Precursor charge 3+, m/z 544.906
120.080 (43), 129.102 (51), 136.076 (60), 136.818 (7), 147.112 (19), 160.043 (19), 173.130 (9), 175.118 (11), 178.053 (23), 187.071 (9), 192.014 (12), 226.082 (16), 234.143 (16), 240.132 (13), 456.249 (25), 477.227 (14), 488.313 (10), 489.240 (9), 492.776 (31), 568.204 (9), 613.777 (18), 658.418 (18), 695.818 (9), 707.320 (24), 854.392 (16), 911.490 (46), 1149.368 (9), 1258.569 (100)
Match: ENYDEKFTENESK
Posterior probability: 99%
Close rivals: -
Modified residues: none
Molecular formula: C69H101N17O29
Cleavages seen: 6 of 12
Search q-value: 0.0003
Source protein: alpha-L-fucosidase (Fjoh_2040, A5FIA5)
Taxon: Flavobacterium johnsoniae
Order not fixed by the main ion series: E1-Y3, D4-K6, T8-E9, N10-E11
Identified fragments: 120.080 imm F, 129.102 y1-H2O, 136.076 imm Y, 147.112 y1, 226.082 b2-H2O, 234.143 y2, 477.227 y4, 613.777 y10++, 707.320 y6, 854.392 y7

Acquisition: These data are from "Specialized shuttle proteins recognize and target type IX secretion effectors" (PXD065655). Sample origin: Flavobacterium johnsoniae. The sample: strain: CJ1827 (streptomycin-resistant derivative of ATCC 17061); material: cell lysate; medium: Casitone Yeast Extract (CYE); extract: anti-GFP co-immunoprecipitation after DSSO cross-linking. Peptides were produced with trypsin as the protease. The spectra were recorded on Q Exactive Plus. These are deconvoluted peaks, so an ion of higher charge, the precursor included, can appear at its 1+ m/z.